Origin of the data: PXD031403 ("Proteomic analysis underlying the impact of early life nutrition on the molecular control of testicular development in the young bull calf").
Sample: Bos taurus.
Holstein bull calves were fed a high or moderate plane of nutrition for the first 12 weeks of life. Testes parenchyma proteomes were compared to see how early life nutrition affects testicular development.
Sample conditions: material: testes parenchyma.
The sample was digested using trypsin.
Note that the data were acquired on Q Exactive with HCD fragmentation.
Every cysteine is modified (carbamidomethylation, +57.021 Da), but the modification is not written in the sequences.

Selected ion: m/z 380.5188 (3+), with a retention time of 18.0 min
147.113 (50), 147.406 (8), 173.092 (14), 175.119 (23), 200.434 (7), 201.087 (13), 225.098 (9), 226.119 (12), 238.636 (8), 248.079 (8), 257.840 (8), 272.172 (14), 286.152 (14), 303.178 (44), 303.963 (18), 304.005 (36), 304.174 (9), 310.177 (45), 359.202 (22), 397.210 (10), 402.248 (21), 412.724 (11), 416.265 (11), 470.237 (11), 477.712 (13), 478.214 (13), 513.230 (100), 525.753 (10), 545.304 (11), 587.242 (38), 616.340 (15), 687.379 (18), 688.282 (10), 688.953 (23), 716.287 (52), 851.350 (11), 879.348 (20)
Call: AEDHAAELQR
Certainty: confident, 99%
Formula: C46H74N16O18 | Monoisotopic mass: 1138.5367 Da | Mass error: -1.9 ppm | Cleavages seen: 8 of 9 | Observed mass: 1138.535 Da
Fragment annotation:
| m/z | ion |
|---|---|
| 175.119 | y1 |
| 303.178 | y2 |
| 416.265 | y3 |
| 545.304 | y4 |
| 616.340 | y5 |
| 687.379 | y6 |
| 412.724 | y7^2 |
| 470.237 | y8^2 |
| 201.087 | b2 |
| 286.152 | y2-NH3 |
| 525.753 | y9-H2O^2 |
| 173.092 | a2 |